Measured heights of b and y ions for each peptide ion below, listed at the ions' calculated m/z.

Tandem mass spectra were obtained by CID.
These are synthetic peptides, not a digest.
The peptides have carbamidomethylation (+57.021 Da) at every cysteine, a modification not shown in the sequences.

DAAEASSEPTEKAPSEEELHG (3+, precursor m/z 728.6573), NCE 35
```
- 213.098=20 "y2"
- 258.108=80 "b3"
- 387.151=120 "b4"
- 449.201=270 "y8++"
- 458.188=150 "b5"
- 484.720=40 "y9++"
- 545.220=100 "b6"
- 548.767=50 "y10++"
- 584.267=40 "y5"
- 608.770=140 "b12++"
- 613.288=20 "y11++"
- 632.252=60 "b7"
- 644.289=679 "b13++"
- 663.812=20 "y12++"
- 692.815=80 "b14++"
- 712.339=380 "y13++"
- 713.310=130 "y6"
- 761.295=130 "b8"
- 776.860=170 "y14++"
- 800.342=60 "y7"
- 800.852=40 "b16++"
- 820.376=350 "y15++"
- 863.892=889 "y16++"
- 865.374=230 "b17++"
- 897.395=689 "y8"
- 899.411=999 "y17++"
- 929.895=20 "b18++"
- 959.395=20 "b10"
- 963.932=549 "y18++"
- 968.432=30 "y9"
- 986.437=30 "b19++"
- 999.450=230 "y19++"
- 1088.438=40 "b11"
- 1287.570=130 "b13"
```

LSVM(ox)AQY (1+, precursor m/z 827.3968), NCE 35
```
- 300.192=50 "b3"
- 310.140=30 "y2"
- 381.177=30 "y3"
- 447.227=280 "b4"
- 518.264=410 "b5"
- 528.212=190 "y4"
- 627.281=180 "y5"
- 646.323=999 "b6"
- 714.313=40 "y6"
```

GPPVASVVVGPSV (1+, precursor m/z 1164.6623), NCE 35
```
- 422.240=150 "b5"
- 458.261=50 "y5"
- 509.272=40 "b6"
- 557.329=130 "y6"
- 608.340=370 "b7"
- 656.398=150 "y7"
- 707.409=999 "b8"
- 743.430=10 "y8"
- 806.477=460 "b9"
- 863.499=300 "b10"
- 960.551=40 "b11"
- 1010.588=50 "y11"
- 1047.583=869 "b12"
- 1107.641=40 "y12"
```

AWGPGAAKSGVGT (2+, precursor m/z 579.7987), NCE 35
```
- 177.087=20 "y2"
- 258.124=210 "b2"
- 274.656=10 "y6++"
- 315.145=130 "b3"
- 412.198=30 "b4"
- 413.714=60 "b9++"
- 420.209=60 "y5"
- 422.730=430 "y10++"
- 442.225=300 "b10++"
- 451.241=999 "y11++"
- 469.219=70 "b5"
- 491.759=120 "b11++"
- 520.270=180 "b12++"
- 540.257=330 "b6"
- 544.280=90 "y12++"
- 548.304=350 "y6"
- 611.294=90 "b7"
- 619.341=430 "y7"
- 690.378=80 "y8"
- 739.389=60 "b8"
- 747.400=90 "y9"
- 826.421=60 "b9"
- 844.452=420 "y10"
- 883.442=80 "b10"
- 901.474=659 "y11"
- 982.510=210 "b11"
- 1039.532=20 "b12"
```

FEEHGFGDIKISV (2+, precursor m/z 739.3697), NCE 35
```
- 277.118=20 "b2"
- 318.202=20 "y3"
- 406.161=20 "b3"
- 446.297=90 "y4"
- 516.725=10 "b9++"
- 536.793=60 "y10++"
- 543.220=100 "b4"
- 559.381=210 "y5"
- 580.772=190 "b10++"
- 600.241=60 "b5"
- 601.314=110 "y11++"
- 637.314=999 "b11++"
- 665.836=40 "y12++"
- 674.408=30 "y6"
- 680.830=380 "b12++"
- 731.430=110 "y7"
- 747.310=60 "b6"
- 804.331=20 "b7"
- 878.498=40 "y8"
- 919.358=350 "b8"
- 935.520=140 "y9"
- 1032.442=340 "b9"
- 1072.579=70 "y10"
- 1160.537=200 "b10"
- 1201.621=20 "y11"
- 1273.621=20 "b11"
```

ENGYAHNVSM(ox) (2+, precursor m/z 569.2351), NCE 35
```
- 166.053=198 "y1"
- 244.093=44 "b2"
- 253.085=999 "y2"
- 301.114=22 "b3"
- 352.154=44 "y3"
- 393.662=11 "b7++"
- 419.182=66 "y7++"
- 443.196=22 "b8++"
- 447.692=143 "y8++"
- 464.178=44 "b4"
- 466.197=66 "y4"
- 486.712=88 "b9++"
- 504.714=88 "y9++"
- 535.215=44 "b5"
- 603.255=110 "y5"
- 672.274=44 "b6"
- 674.293=285 "y6"
- 786.317=44 "b7"
- 837.356=44 "y7"
- 885.385=450 "b8"
- 894.377=176 "y8"
- 972.417=362 "b9"
```

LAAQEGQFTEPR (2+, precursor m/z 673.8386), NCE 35
```
- 256.166=50 "b3"
- 272.172=919 "y2"
- 384.224=140 "b4"
- 401.214=440 "y3"
- 417.709=10 "y7++"
- 482.230=50 "y8++"
- 502.262=460 "y4"
- 513.267=250 "b5"
- 546.259=250 "y9++"
- 570.288=90 "b6"
- 581.778=789 "y10++"
- 617.297=160 "y11++"
- 649.330=569 "y5"
- 698.347=160 "b7"
- 777.389=200 "y6"
- 834.410=999 "y7"
- 845.415=170 "b8"
- 946.463=240 "b9"
- 963.453=649 "y8"
- 1075.505=509 "b10"
- 1091.512=120 "y9"
- 1162.549=100 "y10"
- 1172.558=10 "b11"
```